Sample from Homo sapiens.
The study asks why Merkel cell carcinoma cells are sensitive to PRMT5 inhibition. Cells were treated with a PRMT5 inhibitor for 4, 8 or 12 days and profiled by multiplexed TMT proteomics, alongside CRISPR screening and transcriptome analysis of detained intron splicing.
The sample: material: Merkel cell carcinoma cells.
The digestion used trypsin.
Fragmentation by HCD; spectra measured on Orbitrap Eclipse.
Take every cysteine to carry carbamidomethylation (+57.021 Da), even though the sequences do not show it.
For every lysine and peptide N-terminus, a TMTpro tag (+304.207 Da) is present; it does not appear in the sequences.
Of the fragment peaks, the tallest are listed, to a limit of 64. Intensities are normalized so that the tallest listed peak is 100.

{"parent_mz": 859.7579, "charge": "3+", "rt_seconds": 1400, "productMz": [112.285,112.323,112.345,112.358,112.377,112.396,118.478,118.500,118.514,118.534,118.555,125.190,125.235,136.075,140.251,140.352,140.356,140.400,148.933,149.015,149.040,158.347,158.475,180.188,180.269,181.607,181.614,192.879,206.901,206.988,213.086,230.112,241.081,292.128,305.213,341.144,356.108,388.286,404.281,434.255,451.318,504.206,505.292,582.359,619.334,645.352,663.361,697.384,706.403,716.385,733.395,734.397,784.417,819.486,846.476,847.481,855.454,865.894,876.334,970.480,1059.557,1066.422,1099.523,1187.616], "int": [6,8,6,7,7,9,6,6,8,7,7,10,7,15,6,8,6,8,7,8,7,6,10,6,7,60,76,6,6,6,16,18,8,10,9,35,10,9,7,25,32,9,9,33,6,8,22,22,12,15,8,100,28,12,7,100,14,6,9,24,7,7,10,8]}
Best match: EAGTALPDQYQEDASDMK, firm
Mods: only the fixed ones; Chemical formula: C97[13C]14H175N23[15N]4O40S; Calculated monoisotopic mass: 2576.2561 Da; Precursor error: -1.7 ppm; Matched intensity: 60%; Backbone bonds with an ion: 14 of 17; Protein match: Suppressor of IKBKE 1 (SIKE1, Q9BRV8); Location: 45-62; Taxon: Homo sapiens
Matched peaks:
136.075 imm(Y)
213.086 int. PD
230.112 int. AGT
292.128 int. QY
305.213 tag ion
341.144 int. PDQ
434.255 b1
451.318 y1
504.206 int. PDQY
505.292 b2
582.359 y2
645.352 b4-H2O
663.361 b4
697.384 y3
706.403 a5
716.385 b5-H2O
734.397 b5
784.417 y4
819.486 a6
847.481 b6
855.454 y5
865.894 y12++
970.480 y6
1059.557 b8
1099.523 y7
1187.616 b9